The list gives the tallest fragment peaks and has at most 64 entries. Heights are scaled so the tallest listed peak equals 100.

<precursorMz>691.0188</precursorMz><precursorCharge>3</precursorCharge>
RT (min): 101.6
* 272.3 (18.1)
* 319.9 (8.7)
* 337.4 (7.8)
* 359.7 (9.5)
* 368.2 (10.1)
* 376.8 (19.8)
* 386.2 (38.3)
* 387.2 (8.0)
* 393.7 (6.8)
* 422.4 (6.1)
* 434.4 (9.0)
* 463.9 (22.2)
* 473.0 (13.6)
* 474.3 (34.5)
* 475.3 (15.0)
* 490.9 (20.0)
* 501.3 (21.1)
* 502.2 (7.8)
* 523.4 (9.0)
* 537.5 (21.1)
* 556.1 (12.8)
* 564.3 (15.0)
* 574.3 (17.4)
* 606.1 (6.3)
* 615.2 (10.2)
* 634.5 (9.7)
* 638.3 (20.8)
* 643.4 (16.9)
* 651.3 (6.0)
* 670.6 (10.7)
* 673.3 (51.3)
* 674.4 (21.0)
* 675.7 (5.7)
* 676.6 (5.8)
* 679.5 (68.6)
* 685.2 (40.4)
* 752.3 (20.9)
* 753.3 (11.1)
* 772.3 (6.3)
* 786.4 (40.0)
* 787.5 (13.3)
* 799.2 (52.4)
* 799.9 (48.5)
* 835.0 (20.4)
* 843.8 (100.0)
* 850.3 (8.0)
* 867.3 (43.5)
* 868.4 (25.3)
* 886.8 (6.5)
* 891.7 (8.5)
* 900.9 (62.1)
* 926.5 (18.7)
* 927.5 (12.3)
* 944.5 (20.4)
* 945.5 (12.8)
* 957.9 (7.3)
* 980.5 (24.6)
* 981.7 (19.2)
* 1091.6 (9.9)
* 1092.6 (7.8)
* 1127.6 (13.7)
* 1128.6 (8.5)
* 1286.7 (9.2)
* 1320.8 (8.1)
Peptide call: (tmt)-DQTVLGTFLDNHDNPR
Confidence: very high, 99%
Modified residues: a TMT 6/10/11-plex tag on the N-terminus
Molecular formula: C86[13C]4H140N25[15N]O30
Monoisotopic mass: 2070.0333 Da
Precursor error: +0.6 ppm
Intensity explained: 68%
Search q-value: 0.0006
Protein: alpha-amylase (PAPYR_9647, A0ABQ8U9J2)
Protein positions: 290-305
Measured neutral mass: 2070.035 Da
Annotation: 319.9 y5^2 | 337.4 b4^2 | 368.2 y3-H2O | 376.8 y6^2 or y9^3 | 386.2 y3 | 387.2 y3 isotope | 393.7 b5^2 | 422.4 b6^2 | 434.4 y7^2 | 490.9 y8^2 | 501.3 y4 | 502.2 y4 isotope | 537.5 b8-H2O^2 | 564.3 y9^2 | 574.3 b3 | 615.2 y10^2 | 638.3 y5 | 643.4 y11^2 | 651.3 b10-H2O^2 | 673.3 b4 | 674.4 b4 isotope | 685.2 prec-H2O^3 | 752.3 y6 | 753.3 y6 isotope | 786.4 b5 or b12^2 | 799.9 y14^2 | 843.8 b13^2 | 850.3 y7-NH3 | 867.3 y7 | 868.4 y7 isotope | 900.9 b14^2 | 926.5 b7-H2O | 944.5 b7 | 945.5 b7 isotope | 980.5 y8 | 1091.6 b8 | 1092.6 b8 isotope | 1127.6 y9 | 1128.6 y9 isotope

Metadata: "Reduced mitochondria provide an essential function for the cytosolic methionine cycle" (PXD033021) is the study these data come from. Organism(s): Paratrimastix pyriformis. The sample: material: cells; tmt channels: differential centrifugation subcellular fractions (LOPIT). The digestion used trypsin. The peptide ions were fragmented by CID; the mass spectrometer was Orbitrap Fusion. Expect fragment mass errors of up to 0.5 m/z.